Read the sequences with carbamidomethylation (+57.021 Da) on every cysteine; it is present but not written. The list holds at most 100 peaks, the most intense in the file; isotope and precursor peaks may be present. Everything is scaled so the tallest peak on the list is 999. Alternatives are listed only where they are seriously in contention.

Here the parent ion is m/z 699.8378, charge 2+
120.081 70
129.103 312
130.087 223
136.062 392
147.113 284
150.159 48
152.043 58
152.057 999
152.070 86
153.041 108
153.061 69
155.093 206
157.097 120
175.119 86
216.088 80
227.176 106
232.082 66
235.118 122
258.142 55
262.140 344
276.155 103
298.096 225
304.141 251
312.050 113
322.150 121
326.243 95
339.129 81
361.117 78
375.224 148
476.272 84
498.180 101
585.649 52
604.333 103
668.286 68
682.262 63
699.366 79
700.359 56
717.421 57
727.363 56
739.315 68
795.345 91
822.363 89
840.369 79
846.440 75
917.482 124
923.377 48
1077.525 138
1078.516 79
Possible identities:
  SPHCAELGATLDK: 99%
Modifications: only the fixed ones
Calculated monoisotopic mass: 1397.6609 Da
Organism: Proteus mirabilis
Neutral mass: 1397.661 Da
Order taken from the database: S1-H3, C4-E6, G8-A9
Fragment assignments: 147.113 is y1; 262.140 is y2; 375.224 is y3; 476.272 is y4; 604.333 is y6; 717.421 is y7; 1077.525 is y10; 322.150 is b3; 682.262 is b6; 795.345 is b7; 129.103 is y1-H2O; 130.087 is y1-NH3; 304.141 is b3-H2O; 157.097 is a2; 361.117 is int CAE; 498.180 is int HCAE

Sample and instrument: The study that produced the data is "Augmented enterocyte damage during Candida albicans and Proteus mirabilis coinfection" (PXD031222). The study covers Candida albicans and Proteus mirabilis HI4320. The enzyme used for digestion was trypsin. The spectra were recorded on Q Exactive HF.